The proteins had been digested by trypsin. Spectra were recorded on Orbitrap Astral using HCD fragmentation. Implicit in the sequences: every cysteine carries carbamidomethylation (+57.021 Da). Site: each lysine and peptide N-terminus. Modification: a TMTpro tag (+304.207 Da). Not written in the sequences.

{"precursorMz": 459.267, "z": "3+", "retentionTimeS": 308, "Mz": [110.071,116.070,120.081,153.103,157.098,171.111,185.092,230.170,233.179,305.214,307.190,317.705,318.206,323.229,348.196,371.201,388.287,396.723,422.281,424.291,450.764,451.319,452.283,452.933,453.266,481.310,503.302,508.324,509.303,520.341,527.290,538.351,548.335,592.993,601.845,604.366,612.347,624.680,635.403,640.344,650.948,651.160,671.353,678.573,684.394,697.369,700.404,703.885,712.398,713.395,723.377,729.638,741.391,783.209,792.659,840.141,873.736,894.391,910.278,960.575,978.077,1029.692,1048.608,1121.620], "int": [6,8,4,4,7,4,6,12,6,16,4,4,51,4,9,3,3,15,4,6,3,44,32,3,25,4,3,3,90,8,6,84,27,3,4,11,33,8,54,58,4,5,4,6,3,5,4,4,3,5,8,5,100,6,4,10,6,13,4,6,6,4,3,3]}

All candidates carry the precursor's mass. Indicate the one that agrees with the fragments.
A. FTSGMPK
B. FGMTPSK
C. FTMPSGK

Answer B: FGMTPSK. b and y ions matched in the spectrum: 2 for A, 8 for B and 2 for C.

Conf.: 0.99
Identified fragments: 451.32 -> y1 | 538.35 -> y2 | 635.40 -> y3 | 318.21 -> y3++ | 452.28 -> b1 | 509.30 -> b2 | 640.34 -> b3 | 741.39 -> b4 | 520.34 -> y2-H2O | 723.38 -> b4-H2O | 424.29 -> a1 | 481.31 -> a2 | 612.35 -> a3 | 713.40 -> a4 | 453.27 -> p-H2O+++ | 157.10 -> int PS-CO | 185.09 -> int PS | 120.08 -> imm(F) | 305.21 -> tag ion